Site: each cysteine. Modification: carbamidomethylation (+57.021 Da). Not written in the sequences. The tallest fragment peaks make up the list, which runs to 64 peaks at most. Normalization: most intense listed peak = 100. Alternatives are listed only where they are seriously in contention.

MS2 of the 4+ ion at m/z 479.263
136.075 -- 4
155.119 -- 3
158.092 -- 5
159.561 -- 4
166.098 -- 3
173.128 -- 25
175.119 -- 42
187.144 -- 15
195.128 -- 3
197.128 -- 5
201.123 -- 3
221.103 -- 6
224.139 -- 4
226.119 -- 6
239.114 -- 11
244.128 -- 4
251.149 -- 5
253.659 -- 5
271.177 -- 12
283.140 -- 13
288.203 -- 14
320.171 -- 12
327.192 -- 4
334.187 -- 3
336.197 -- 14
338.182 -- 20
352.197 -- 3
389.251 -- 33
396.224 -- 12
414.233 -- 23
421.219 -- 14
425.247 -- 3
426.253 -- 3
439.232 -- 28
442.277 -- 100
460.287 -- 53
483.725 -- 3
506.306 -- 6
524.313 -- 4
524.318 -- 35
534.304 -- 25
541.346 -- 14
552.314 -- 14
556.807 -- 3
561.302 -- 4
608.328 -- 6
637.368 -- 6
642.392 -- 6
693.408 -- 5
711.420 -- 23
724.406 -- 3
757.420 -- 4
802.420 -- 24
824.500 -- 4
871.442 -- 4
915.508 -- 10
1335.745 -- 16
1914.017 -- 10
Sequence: unidentified

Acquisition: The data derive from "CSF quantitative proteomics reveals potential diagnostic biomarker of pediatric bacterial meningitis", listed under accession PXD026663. This one is from Homo sapiens. Conditions of this sample: material: cerebrospinal fluid. Digestion of the proteins employed trypsin. Data were collected on Q Exactive. These are deconvoluted peaks, so an ion of higher charge, the precursor included, can appear at its 1+ m/z.